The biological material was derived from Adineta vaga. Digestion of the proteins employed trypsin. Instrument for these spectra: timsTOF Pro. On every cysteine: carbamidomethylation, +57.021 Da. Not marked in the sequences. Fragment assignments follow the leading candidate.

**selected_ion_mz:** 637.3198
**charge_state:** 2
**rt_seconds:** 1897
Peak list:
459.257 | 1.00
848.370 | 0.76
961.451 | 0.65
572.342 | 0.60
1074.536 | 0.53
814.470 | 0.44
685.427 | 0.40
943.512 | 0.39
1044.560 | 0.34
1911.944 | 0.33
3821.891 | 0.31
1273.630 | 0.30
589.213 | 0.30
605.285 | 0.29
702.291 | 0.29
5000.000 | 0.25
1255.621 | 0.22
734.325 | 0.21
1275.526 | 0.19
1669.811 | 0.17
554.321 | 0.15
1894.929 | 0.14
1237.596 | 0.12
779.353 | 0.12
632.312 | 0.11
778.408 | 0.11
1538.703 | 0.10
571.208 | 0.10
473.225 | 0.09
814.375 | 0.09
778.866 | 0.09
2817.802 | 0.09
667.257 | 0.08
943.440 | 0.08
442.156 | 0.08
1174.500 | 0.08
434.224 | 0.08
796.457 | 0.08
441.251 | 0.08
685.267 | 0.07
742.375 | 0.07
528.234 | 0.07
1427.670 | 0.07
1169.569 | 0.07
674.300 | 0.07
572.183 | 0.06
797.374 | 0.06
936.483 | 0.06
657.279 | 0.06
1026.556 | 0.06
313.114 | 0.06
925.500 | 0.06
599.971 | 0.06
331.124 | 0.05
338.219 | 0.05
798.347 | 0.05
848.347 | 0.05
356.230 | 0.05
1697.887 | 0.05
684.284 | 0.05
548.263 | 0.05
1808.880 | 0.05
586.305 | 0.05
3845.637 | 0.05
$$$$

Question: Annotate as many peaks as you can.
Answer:
459.257: y4
572.342: y5
685.427: y6
814.470: y7
943.512: y8
1044.560: y9
331.124: b3
589.213: b5
702.291: b6
441.251: y4-H2O
796.457: y7-H2O
925.500: y8-H2O
1026.556: y9-H2O
313.114: b3-H2O
442.156: b4-H2O
572.183: b5-NH3
684.284: b6-H2O
685.267: b6-NH3
797.374: b7-H2O
798.347: b7-NH3
674.300: a6
1273.630: parent
473.225: TEEI internal

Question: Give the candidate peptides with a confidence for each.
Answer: NDTEEILPTNK
Conf.: 0.99

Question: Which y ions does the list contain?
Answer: y4, y5, y6, y7, y8 and y9.